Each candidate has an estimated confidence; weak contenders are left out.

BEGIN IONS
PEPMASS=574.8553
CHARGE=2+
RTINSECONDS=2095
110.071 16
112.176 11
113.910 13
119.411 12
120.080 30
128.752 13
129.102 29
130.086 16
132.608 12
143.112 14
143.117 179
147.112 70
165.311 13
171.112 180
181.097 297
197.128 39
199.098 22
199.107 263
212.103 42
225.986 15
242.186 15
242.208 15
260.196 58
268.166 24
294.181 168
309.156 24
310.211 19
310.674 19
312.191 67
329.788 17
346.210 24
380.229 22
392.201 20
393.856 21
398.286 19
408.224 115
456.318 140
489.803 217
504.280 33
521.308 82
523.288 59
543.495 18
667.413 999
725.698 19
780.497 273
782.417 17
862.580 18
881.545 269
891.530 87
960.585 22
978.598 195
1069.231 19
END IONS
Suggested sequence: AVPTIPNPVLK (near certain)
Formula: C54H93N13O14
Calculated mass: 1147.6965 Da
Share of listed intensity explained: 88%
Backbone bonds with an ion: 7 of 10
Organism: Flavobacterium johnsoniae
Observed mass: 1147.696 Da
Cleavage: one end was not made by the enzyme
What each peak is:
| m/z | ion |
|---|---|
| 129.102 | y1-18 |
| 130.086 | y1-17 |
| 143.117 | a2 |
| 147.112 | y1 |
| 171.112 | b2 |
| 181.097 | internal PT-18 |
| 197.128 | internal VP |
| 199.107 | internal PT |
| 212.103 | internal PN |
| 242.186 | y2-18 |
| 260.196 | y2 |
| 268.166 | b3 |
| 294.181 | internal PTI-18 |
| 309.156 | internal PNP |
| 310.211 | internal PVL |
| 312.191 | internal PTI |
| 408.224 | internal PNPV |
| 456.318 | y4 |
| 489.803 | y9(2+) |
| 521.308 | internal PNPVL |
| 523.288 | internal PTIPN |
| 667.413 | y6 |
| 780.497 | y7 |
| 881.545 | y8 |
| 960.585 | y9-18 |
| 978.598 | y9 |

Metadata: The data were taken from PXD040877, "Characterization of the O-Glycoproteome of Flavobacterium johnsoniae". The sample was sourced from Flavobacterium johnsoniae UW101. Recorded for this sample: strain: UW101; extract: SDS-PAGE gel bands, trypsin digest. The enzyme used for digestion was trypsin. Acquisition was done on Orbitrap Fusion Lumos.